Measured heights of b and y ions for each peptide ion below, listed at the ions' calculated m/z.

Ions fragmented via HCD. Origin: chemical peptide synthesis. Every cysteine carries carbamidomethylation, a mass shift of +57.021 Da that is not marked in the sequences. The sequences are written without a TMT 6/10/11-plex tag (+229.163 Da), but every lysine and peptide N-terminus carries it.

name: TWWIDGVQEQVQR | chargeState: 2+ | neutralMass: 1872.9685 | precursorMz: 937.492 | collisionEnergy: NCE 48
175.119  50 y1;
303.178  11 y2;
331.218  100 b1;
402.246  7 y3;
517.297  39 b2;
530.305  13 y4;
659.347  5 y5;
703.377  19 b3;
787.406  2 y6;
816.461  5 b4;
886.474  1 y7;
931.488  10 b5;
943.496  16 y8;
988.509  10 b6;
1058.522  1 y9;
1087.577  2 b7
//

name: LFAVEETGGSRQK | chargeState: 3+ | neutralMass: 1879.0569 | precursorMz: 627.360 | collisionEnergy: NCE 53
343.254  100 b1;
376.276  37 y1;
481.783  1 y7(2+);
490.323  80 b2;
504.334  19 y2;
561.360  76 b3;
660.428  21 b4;
789.471  8 b5;
861.510  2 y6;
918.513  2 b6;
962.558  2 y7;
1220.643  2 y9
//

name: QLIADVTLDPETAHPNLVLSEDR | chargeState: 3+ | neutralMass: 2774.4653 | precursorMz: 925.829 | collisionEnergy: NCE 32
175.119  20 y1;
290.146  15 y2;
358.229  15 b1;
419.188  2 y3;
471.313  17 b2;
506.221  7 y4;
521.780  5 y9(2+);
584.397  22 b3;
590.309  16 y10(2+);
619.305  10 y5;
625.828  3 y11(2+);
655.434  11 b4;
676.352  11 y12(2+);
718.373  7 y6;
770.461  35 b5;
789.400  100 y14(2+);
831.457  8 y7;
846.913  6 y15(2+);
867.467  15 b14(2+);
869.529  21 b6;
903.455  2 y16(2+);
945.500  6 y8;
953.979  2 y17(2+);
970.577  17 b7;
973.015  2 b16(2+);
1003.513  2 y18(2+);
1029.557  2 b17(2+);
1042.553  95 y9;
1079.091  3 b18(2+);
1083.661  8 b8;
1096.545  2 y20(2+);
1135.633  3 b19(2+);
1179.612  15 y10;
1198.688  62 b9;
1243.671  1 b21(2+);
1250.649  6 y11;
1301.184  2 b22(2+);
1351.696  3 y12;
1424.783  1 b11;
1480.739  1 y13;
1525.831  1 b12;
1577.792  7 y14;
1596.868  3 b13;
1692.819  1 y15
//

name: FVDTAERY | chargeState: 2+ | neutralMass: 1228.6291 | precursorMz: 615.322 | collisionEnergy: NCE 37
182.081  9 y1;
338.182  29 y2;
377.239  36 b1;
467.225  4 y3;
476.307  22 b2;
524.785  11 b7(2+);
538.262  5 y4;
591.334  100 b3;
639.310  85 y5;
692.382  45 b4;
754.337  12 y6;
763.419  35 b5;
853.405  16 y7;
892.461  33 b6
//

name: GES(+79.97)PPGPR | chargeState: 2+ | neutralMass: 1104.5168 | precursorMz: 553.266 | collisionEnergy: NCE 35
175.119  6 y1;
272.172  2 y2;
287.192  2 b1;
329.193  1 y3;
416.234  6 b2;
426.246  2 y4;
523.299  100 y5;
583.233  6 b3;
834.360  2 b6
//

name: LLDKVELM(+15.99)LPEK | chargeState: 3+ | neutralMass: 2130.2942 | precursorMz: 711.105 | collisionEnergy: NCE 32
301.689  10 y3(2+);
343.254  12 b1;
358.231  3 y4(2+);
376.276  17 y1;
456.338  6 b2;
464.815  9 b4(2+);
505.318  5 y2;
514.349  17 b5(2+);
571.365  31 b3;
578.871  57 b6(2+);
602.371  100 y3;
635.413  41 b7(2+);
708.930  59 b8(2+);
715.455  21 y4;
765.472  57 b9(2+);
780.975  29 y9(2+);
813.999  1 b10(2+);
838.489  5 y10(2+);
862.491  8 y5;
878.520  5 b11(2+);
895.031  10 y11(2+);
975.575  8 y6;
1027.692  2 b5;
1104.617  3 y7;
1156.734  3 b6;
1203.686  1 y8;
1269.818  2 b7;
1416.854  1 b8
//

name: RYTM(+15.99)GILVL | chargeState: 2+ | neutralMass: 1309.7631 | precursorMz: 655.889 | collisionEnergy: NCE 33
132.102  4 y1;
231.170  17 y2;
344.254  2 y3;
386.271  2 b1;
399.212  1 b4(2+);
427.723  5 b5(2+);
484.265  36 b6(2+);
540.807  100 b7(2+);
590.341  63 b8(2+);
967.523  6 b6;
1080.607  9 b7
//

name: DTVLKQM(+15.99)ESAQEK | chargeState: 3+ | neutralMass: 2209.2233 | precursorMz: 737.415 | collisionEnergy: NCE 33
345.197  81 b1;
376.276  100 y1;
446.245  49 b2;
505.318  47 y2;
508.331  72 b5(2+);
545.313  62 b3;
572.361  75 b6(2+);
633.377  41 y3;
645.878  8 b7(2+);
658.397  51 b4;
704.414  50 y4;
710.400  97 b8(2+);
753.916  9 b9(2+);
776.924  6 y9(2+);
789.434  9 b10(2+);
791.446  54 y5;
917.985  10 b12(2+);
920.489  27 y6;
933.524  5 y12(2+);
1015.655  6 b5;
1834.962  6 b12
//

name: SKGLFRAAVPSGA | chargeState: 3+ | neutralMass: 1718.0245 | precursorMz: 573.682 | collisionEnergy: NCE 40
147.076  43 y2;
234.108  36 y3;
317.202  9 b1;
331.161  100 y4;
337.734  7 b2(2+);
366.244  8 b3(2+);
422.786  33 b4(2+);
430.230  4 y5;
496.321  48 b5(2+);
609.890  20 b7(2+);
645.408  93 b8(2+);
694.943  52 b9(2+);
701.922  4 y12(2+);
728.405  3 y8;
786.985  9 b11(2+);
815.496  5 b12(2+);
875.473  4 y9;
988.557  5 y10;
1045.579  11 y11;
1289.809  3 b8
//

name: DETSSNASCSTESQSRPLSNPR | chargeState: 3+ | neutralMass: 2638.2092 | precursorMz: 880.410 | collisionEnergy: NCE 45
175.119  62 y1;
272.172  65 y2;
345.197  79 b1;
386.215  12 y3;
473.247  32 y4;
474.240  65 b2;
571.307  24 y10(2+);
575.287  47 b3;
586.331  8 y5;
662.319  48 b4;
683.383  100 y6;
729.868  7 y13(2+);
749.352  44 b5;
863.394  69 b6;
934.432  25 b7;
1021.464  11 b8;
1083.496  6 y20(2+)
//

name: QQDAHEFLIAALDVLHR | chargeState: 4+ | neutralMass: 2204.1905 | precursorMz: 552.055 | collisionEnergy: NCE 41
120.081  3 Imm-F;
156.593  1 y2(2+);
175.119  19 y1;
213.135  1 y3(2+);
262.669  2 y4(2+);
312.178  13 y2;
320.182  1 y5(2+);
358.229  2 b1;
376.724  1 y6(2+);
405.209  33 b5(2+);
425.262  19 y3;
469.730  100 b6(2+);
486.287  1 b2;
524.330  22 y4;
543.264  88 b7(2+);
599.806  45 b8(2+);
601.314  22 b3;
639.357  32 y5;
656.348  8 b9(2+);
672.351  20 b4;
691.867  5 b10(2+);
752.441  9 y6;
809.410  4 b5;
823.478  6 y7;
894.516  6 y8;
938.453  3 b6;
1085.521  1 b7
//

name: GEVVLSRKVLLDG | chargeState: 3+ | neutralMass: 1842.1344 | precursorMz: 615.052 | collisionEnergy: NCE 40
191.066  2 y2;
287.192  3 b1;
304.150  2 y3;
416.234  12 b2;
417.234  2 y4;
485.798  3 b7(2+);
515.303  24 b3;
516.303  9 y5;
558.851  1 y8(2+);
614.371  26 b4;
615.393  100 y9(2+);
664.927  2 y10(2+);
714.461  5 y11(2+);
727.455  6 b5;
778.982  1 y12(2+);
814.487  2 b6;
873.561  2 y6;
970.588  2 b7
//

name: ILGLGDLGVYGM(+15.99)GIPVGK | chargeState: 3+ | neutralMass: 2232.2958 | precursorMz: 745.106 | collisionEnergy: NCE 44
315.213  4 y4(2+);
343.254  29 b1;
376.276  29 y1;
433.297  59 y2;
456.338  20 b2;
513.360  26 b3;
532.366  21 y3;
626.444  18 b4;
629.418  100 y4;
683.465  8 b5;
742.502  2 y5;
798.492  77 b6;
911.576  19 b7;
968.598  74 b8;
1003.581  2 y8;
1067.666  21 b9;
1230.729  3 b10;
1287.751  2 b11
//